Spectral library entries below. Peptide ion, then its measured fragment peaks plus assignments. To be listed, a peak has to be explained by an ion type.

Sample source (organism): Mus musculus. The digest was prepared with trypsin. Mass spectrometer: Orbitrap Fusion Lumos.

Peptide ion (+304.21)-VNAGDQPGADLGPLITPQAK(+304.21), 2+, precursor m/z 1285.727
```text
211.144	3 PL internal
226.118	3 QP internal
268.165	4 LGP internal
297.156	3 PQA internal
305.214	19 whole tag
341.146	11 DQP internal
376.288	13 a1
404.283	35 b1
451.319	30 y1
454.231	4 PGADL internal
511.250	7 PGADLG internal
518.325	21 b2
522.357	28 y2
561.368	5 a3
589.363	19 b3
646.385	7 b4
650.413	5 y3
744.388	3 b5-NH3
747.467	100 y4
761.411	55 b5
848.515	38 y5
861.475	8 a6
889.469	56 b6
961.598	8 y6
1043.545	5 b8
1114.579	6 b9
1171.738	6 y8
1212.588	3 b10-NH3
1228.758	9 y9
1229.605	18 b10
1341.844	4 y10
1342.686	8 b11
1399.710	10 b12
```
Est. probability: 0.99

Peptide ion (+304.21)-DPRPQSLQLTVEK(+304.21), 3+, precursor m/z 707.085
```text
305.214	10 whole tag
420.241	100 b1
451.320	17 y1
580.362	7 y2
679.435	4 y3
780.477	5 y4
850.505	46 y12²⁺
1226.684	4 b8
1539.871	15 b11
1682.989	3 y12-NH3
```
Est. probability: 0.99

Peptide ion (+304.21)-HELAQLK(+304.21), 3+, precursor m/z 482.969
```text
110.071	40 imm(H)
111.073	2 imm(H) M+1
200.103	4 AQ internal
243.134	2 EL internal
305.214	16 whole tag
414.278	20 a1
442.273	60 b1
451.319	74 y1
543.321	15 a2
564.404	31 y2
571.316	100 b2
656.405	17 a3
674.451	5 y3-H2O
675.435	12 y3-NH3
684.399	40 b3
692.462	8 y3
727.443	2 a4
746.472	2 y4-NH3
755.437	28 b4
763.499	7 y4
883.494	2 b5
```
Est. probability: 0.99

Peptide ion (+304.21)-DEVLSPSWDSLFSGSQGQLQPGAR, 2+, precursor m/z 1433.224
```text
159.091	4 imm(W)
175.119	10 y1
185.093	5 SP internal
383.203	19 y4-NH3
400.230	55 y4
420.242	65 b1
486.201	7 PSWD internal
521.289	18 a2
528.288	14 y5
549.284	83 b2
620.357	31 a3
641.373	9 y6
648.352	100 b3
733.441	12 a4
761.436	77 b4
820.472	11 a5
826.451	13 y8
830.459	24 b5-H2O
848.469	66 b5
954.506	7 y9
1032.547	9 b7
1098.562	16 y11
1185.595	15 y12
1332.665	16 y13
1532.778	42 y15
1647.804	5 y16
```
Est. probability: 0.99

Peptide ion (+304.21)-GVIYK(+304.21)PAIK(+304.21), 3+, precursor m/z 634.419
```text
136.075	5 imm(Y)
305.214	47 whole tag
362.235	12 b1
433.308	9 a2
451.319	68 y1
461.304	29 b2
564.403	21 y2
574.387	29 b3
709.456	5 a4
732.492	100 y4
737.451	21 b4
1141.754	9 a5
1164.793	13 y5
1169.752	46 b5
1327.858	13 y6
1337.842	10 b7
1440.943	10 y7
1450.926	9 b8
```
Est. probability: 0.99